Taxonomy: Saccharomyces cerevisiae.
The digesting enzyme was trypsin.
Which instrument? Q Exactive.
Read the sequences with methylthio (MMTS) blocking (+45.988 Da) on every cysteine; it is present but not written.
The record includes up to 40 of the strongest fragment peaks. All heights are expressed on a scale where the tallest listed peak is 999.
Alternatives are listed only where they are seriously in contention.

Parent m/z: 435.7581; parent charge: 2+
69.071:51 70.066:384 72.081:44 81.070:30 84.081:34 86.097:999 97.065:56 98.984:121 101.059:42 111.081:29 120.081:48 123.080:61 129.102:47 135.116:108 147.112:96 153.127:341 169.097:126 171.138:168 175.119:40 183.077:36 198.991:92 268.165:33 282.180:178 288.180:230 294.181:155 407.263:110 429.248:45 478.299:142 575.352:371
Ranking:
1. [Gln->pyro-Glu]-QAIPALFK [99%]
PTMs: cyclisation to pyroglutamate on the N-terminus
Calculated monoisotopic mass: 869.5011 Da
Matched intensity: 72%
Protein: Alanine/arginine aminopeptidase (AAP1, P37898)
Precursor neutral mass: 869.502 Da
Fragment matches: {"immonium P": 70.066, "immonium K-17": 84.081, "immonium L/I": 86.097, "immonium F": 120.081, "y1-18": 129.102, "y1": 147.112, "PA internal": 169.097, "b2": 183.077, "a3": 268.165, "AIP internal": 282.180, "y5(2+)": 288.180, "y2": 294.181, "y3": 407.263, "PALF internal": 429.248, "y4": 478.299, "y5": 575.352}